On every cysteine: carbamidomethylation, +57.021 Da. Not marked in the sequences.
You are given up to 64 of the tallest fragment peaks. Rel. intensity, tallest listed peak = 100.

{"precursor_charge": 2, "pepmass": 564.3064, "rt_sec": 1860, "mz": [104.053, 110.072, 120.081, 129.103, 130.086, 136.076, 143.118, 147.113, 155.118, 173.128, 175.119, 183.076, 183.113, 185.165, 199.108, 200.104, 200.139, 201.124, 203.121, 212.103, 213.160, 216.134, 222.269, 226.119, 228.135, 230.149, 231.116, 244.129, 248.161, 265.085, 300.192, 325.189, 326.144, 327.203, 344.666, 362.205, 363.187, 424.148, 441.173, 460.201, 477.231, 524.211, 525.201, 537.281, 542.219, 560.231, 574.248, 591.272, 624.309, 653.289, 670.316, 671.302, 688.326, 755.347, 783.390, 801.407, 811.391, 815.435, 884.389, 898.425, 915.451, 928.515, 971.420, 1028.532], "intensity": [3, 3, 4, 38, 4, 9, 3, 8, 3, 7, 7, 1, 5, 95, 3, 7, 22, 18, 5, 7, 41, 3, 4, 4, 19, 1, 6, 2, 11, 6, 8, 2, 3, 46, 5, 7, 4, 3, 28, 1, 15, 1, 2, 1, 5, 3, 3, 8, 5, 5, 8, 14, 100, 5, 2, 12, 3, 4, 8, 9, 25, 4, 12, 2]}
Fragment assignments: [(147.113, "y1 +K"), (248.161, "y2 +T"), (363.187, "y3 +N[Deamidated]"), (477.231, "y4 +N"), (591.272, "y5 +N"), (688.326, "y6 +P"), (344.666, "y6(2+)"), (801.407, "y7 +L"), (915.451, "y8 +N"), (1028.532, "y9 +I"), (213.160, "b2 +VI"), (327.203, "b3 +N"), (129.103, "y1-18"), (130.086, "y1-17"), (230.149, "y2-18"), (460.201, "y4-17"), (574.248, "y5-17"), (670.316, "y6-18"), (671.302, "y6-17"), (898.425, "y8-17"), (185.165, "a2"), (200.139, "IN-28 internal"), (212.103, "PN internal"), (228.135, "IN internal"), (325.189, "NLP internal"), (326.144, "PNN internal"), (441.173, "PNNN[Deamidated] internal"), (542.219, "PNNN[Deamidated]T internal")]
Peptide: VINLPNNN[Deamidated]TK
P(correct): 70%
Close rivals: VINLPNN[Deamidated]NTK 30%
Neutral mass: 1126.598 Da

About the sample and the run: The specimen is from Homo sapiens. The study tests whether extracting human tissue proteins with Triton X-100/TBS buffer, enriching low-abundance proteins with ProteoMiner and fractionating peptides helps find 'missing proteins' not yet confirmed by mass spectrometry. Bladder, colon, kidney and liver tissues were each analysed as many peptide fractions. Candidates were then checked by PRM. Tandem mass spectra were obtained by HCD.